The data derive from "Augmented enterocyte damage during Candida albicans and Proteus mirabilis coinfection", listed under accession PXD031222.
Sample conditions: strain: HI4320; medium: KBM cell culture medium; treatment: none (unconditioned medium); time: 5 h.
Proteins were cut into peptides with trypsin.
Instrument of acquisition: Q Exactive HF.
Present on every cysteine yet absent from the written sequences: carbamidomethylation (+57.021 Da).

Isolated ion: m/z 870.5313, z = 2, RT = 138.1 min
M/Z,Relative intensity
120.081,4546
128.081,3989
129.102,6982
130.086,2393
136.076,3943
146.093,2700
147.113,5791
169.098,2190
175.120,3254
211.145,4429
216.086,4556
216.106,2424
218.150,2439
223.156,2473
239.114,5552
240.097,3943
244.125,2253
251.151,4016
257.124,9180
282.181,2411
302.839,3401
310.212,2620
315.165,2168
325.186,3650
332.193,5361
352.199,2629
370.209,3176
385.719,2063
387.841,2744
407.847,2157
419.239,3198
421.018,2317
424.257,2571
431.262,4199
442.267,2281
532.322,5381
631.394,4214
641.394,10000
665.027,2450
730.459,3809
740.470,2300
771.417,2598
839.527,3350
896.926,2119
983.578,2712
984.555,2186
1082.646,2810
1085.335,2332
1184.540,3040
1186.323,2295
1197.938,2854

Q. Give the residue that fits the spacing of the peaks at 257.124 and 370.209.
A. Gap: 113.085 | Match: leucine or isoleucine (L/I) | Residue mass: 113.084

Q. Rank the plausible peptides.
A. {"QQIPALHIVVPLVNAK": "very high, 99%"}

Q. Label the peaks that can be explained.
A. 129.102 is y1-H2O | 130.086 is y1-NH3 | 147.113 is y1 | 169.098 is int PA | 211.145 is int IP | 218.150 is y2 | 223.156 is int LH-CO | 239.114 is b2-H2O | 240.097 is b2-NH3 | 251.151 is int LH | 257.124 is b2 | 282.181 is int IPA | 310.212 is int VPL | 315.165 is y3-NH3 | 332.193 is y3 | 352.199 is b3-H2O | 370.209 is b3 | 419.239 is int PALH | 424.257 is int PLVN | 431.262 is y4 | 442.267 is b8-H2O++ | 532.322 is int PALHI | 631.394 is int PALHIV | 641.394 is y6 | 740.470 is y7 | 771.417 is b7-NH3 | 839.527 is y8 | 983.578 is b9-NH3 | 1082.646 is b10-NH3

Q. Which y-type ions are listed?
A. y1, y2, y3, y4, y6, y7 and y8.